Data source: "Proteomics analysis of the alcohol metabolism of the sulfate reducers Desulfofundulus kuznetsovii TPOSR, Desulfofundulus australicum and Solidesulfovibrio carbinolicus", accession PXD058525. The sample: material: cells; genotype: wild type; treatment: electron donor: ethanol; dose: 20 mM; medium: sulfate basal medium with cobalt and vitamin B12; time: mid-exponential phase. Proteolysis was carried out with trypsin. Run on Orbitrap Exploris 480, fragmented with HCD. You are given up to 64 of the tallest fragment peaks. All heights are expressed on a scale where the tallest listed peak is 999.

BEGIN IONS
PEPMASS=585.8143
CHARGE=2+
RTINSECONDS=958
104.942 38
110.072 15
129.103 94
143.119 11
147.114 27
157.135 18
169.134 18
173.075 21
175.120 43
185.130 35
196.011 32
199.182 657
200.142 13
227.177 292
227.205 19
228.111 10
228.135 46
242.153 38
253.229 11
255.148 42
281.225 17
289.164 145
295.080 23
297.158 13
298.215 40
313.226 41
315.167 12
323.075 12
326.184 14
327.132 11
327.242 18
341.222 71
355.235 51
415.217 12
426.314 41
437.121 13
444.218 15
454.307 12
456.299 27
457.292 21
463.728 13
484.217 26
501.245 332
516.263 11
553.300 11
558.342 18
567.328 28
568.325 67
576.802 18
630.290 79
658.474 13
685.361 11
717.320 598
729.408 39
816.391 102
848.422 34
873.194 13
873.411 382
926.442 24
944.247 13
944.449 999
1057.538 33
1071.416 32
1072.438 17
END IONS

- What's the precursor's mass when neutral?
  Multiplying (m/z − 1.00728) by 2 gives a neutral mass of 1169.614 Da.

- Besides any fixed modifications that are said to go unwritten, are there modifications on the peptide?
  None to report.

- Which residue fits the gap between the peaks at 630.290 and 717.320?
  The observed gap, 87.030, agrees with the residue mass of serine (S), 87.032.

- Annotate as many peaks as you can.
  y1 = 175.120 | y3 = 289.164 | y5 = 501.245 | y6 = 630.290 | y7 = 717.320 | y8 = 816.391 | y9 = 873.411 | y10 = 944.449 | y11 = 1057.538 | b2 = 227.177 | b3 = 298.215 | b4 = 355.235 | b5 = 454.307 | y5-NH3 = 484.217 | y10-H2O = 926.442 | y10-H2O²⁺ = 463.728 | a2 = 199.182 | a4 = 327.242 | a5 = 426.314 | precursor-H2O²⁺ = 576.802 | int. IA-CO = 157.135 | int. IA = 185.130 | int. AGV = 228.135 | int. IAG = 242.153 | int. AGVS = 315.167 | int. PDGG = 327.132 | int. IAGV = 341.222

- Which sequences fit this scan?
  - LIAGVSEPDGGR | secure

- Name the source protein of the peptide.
  ABC transporter ATP-binding protein (C3Y92_13575, A0A4P6HLX5, Solidesulfovibrio carbinolicus), residues 48 to 59.

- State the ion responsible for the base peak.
  The signal at m/z 944.449 is annotated y10: the last 10 residues (AGVSEPDGGR), charge 1+.

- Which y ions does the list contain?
  y1, y3, y5, y6, y7, y8, y9, y10 and y11.

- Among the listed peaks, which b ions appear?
  b2, b3, b4 and b5.